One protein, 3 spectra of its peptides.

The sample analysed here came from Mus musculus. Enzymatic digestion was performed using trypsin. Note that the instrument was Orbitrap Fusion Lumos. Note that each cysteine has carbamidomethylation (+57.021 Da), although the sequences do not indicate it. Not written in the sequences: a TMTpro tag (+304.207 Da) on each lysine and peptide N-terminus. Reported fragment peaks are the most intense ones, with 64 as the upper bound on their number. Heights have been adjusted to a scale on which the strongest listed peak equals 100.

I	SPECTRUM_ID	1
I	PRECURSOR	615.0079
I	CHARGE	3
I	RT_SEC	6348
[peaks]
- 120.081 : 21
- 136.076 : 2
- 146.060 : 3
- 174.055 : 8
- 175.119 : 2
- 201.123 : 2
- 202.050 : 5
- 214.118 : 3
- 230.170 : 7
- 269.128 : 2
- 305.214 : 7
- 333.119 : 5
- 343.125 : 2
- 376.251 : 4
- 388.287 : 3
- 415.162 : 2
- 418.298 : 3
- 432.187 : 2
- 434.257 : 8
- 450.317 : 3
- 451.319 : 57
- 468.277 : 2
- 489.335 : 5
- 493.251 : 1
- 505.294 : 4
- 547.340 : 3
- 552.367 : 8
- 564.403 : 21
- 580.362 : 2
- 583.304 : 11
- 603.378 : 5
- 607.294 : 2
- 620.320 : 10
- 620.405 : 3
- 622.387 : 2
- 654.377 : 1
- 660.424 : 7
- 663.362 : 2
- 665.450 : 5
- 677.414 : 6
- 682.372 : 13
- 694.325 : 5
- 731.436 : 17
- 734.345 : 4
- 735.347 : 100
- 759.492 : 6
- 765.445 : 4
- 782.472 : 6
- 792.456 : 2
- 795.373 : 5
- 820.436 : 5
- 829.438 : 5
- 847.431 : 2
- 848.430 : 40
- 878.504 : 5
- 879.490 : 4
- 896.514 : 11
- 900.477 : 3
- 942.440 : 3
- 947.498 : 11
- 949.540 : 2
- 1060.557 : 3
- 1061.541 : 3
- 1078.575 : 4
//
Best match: EADDIVNW(+31.99)LK, probability 0.90
Fragment assignments: 735.347: b4, 451.319: y1, 848.430: b5, 564.403: y2, 896.514: y4, 947.498: b6, 620.320: b3, 434.257: b1, 305.214: tag ion, 782.472: y3, 878.504: y4-18, 333.119: NW(+31.99) internal, 820.436: a5, 505.294: b2, 879.490: y4-17, 765.445: y3-17, 1061.541: b7, 214.118: VN internal, 432.187: VNW(+31.99) internal

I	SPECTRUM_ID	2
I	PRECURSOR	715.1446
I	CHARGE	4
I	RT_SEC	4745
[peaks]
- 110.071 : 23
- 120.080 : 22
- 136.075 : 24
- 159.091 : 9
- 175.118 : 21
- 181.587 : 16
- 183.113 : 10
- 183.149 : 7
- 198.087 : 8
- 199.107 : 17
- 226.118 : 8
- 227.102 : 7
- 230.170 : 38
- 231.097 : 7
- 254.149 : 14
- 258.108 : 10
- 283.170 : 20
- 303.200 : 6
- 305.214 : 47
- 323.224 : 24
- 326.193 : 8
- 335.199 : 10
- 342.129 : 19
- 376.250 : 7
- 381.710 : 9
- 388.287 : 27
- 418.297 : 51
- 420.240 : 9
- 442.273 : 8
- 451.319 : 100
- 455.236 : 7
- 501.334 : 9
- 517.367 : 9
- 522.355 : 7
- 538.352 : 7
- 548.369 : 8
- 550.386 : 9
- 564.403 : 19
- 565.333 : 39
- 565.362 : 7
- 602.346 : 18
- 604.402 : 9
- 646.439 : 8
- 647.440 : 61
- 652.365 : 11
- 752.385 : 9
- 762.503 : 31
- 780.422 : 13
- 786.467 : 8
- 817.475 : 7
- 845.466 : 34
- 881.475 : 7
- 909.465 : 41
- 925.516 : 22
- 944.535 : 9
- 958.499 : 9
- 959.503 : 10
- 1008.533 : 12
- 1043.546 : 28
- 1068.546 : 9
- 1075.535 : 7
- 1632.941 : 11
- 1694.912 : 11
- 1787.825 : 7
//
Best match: LM(+15.99)SQEVPEDWDKQPVK, probability 0.99
Fragment assignments: 451.319: y1, 647.440: y3, 418.297: b1, 305.214: tag ion, 909.465: b5, 565.333: b2, 845.466: b5-64, 925.516: y10^2+, 342.129: PED internal, 780.422: b4, 1008.533: b6, 652.365: b3, 604.402: y5^2+, 159.091: imm(W), 501.334: b2-64, 944.535: b6-64, 550.386: y2, 1075.535: PEDWDK internal, 881.475: a5

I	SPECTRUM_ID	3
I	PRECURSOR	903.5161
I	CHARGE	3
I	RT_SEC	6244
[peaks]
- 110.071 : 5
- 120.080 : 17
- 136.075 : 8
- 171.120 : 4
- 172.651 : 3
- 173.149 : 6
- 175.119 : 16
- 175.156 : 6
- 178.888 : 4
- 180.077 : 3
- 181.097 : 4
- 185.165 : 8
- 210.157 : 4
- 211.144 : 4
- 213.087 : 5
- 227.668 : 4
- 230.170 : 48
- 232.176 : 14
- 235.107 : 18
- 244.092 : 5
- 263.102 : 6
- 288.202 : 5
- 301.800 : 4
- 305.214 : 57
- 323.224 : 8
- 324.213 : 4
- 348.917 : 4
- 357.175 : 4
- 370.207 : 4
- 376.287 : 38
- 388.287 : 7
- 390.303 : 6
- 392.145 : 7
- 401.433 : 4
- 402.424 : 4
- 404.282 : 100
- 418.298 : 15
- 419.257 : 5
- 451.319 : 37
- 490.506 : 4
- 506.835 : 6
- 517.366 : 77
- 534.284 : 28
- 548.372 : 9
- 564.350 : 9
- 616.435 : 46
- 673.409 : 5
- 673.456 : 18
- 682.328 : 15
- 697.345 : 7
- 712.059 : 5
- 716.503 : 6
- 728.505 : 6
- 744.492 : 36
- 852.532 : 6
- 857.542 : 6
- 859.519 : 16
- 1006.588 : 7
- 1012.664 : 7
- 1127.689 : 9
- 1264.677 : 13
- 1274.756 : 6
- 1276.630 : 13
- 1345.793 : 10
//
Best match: VLVGAN(+0.98)FEEVAFDEKK, probability 0.99
Fragment assignments: 404.282: b1, 517.366: b2, 305.214: tag ion, 616.435: b3, 376.287: a1, 451.319: y1, 744.492: b5, 673.456: b4, 235.107: N(+0.98)F-28 internal, 120.080: imm(F), 859.519: b6, 1264.677: b9, 1345.793: y6, 1127.689: y4, 564.350: y4^2+, 1006.588: b7, 392.145: N(+0.98)FE internal, 1012.664: y3, 1274.756: y5, 263.102: N(+0.98)F internal, 506.835: y3^2+, 716.503: a5, 244.092: GAN(+0.98) internal

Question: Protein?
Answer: Protein disulfide-isomerase (P4hb, P09103).

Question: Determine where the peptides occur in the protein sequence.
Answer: EADDIVNWLK (123-132), LMSQEVPEDWDKQPVK (357-372), VLVGANFEEVAFDEKK (373-388).

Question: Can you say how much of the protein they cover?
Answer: 42 of 509 residues; coverage 8%.